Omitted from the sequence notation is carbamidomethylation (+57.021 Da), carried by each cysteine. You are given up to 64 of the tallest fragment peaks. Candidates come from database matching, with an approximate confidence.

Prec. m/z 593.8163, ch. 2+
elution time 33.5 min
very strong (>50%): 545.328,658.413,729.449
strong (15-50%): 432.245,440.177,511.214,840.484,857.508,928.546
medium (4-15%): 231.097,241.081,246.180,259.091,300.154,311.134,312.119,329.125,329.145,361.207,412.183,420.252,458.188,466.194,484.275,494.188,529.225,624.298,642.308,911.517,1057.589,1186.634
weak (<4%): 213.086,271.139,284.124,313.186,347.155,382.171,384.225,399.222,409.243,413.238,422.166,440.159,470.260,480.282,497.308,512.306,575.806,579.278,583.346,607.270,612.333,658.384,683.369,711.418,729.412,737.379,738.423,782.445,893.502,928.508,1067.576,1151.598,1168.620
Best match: EEAQALLADVK - very strong
Intensity explained: 85%
Cleavages seen: 9 of 10
Taxon: Caulobacter vibrioides
Residues whose order the peaks leave open: V10-K11
Ions assigned:
231.097	a2+
241.081	b2-H2O+
246.180	y2+
259.091	b2+
271.139	internal AQA
300.154	internal LAD
311.134	internal EAQ-H2O
312.119	b3-H2O+
313.186	internal QAL
329.145	internal EAQ
361.207	y3+
384.225	internal AQAL
399.222	internal LADV
413.238	internal LLAD
420.252	y8-H2O++
432.245	y4+
440.177	b4-H2O+
458.188	b4+
511.214	b5-H2O+
529.225	b5+
545.328	y5+
624.298	b6-H2O+
642.308	b6+
658.413	y6+
729.449	y7+
737.379	b7-H2O+
840.484	y8-NH3+
857.508	y8+
911.517	y9-NH3+
928.546	y9+
1057.589	y10+
1186.634	parent+

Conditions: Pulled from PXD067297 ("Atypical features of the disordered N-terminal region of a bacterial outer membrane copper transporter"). Sample organism: Caulobacter vibrioides NA1000. Recorded for this sample: strain: NA1000; medium: PYE. Protease used: trypsin. Instrument used: timsTOF Pro.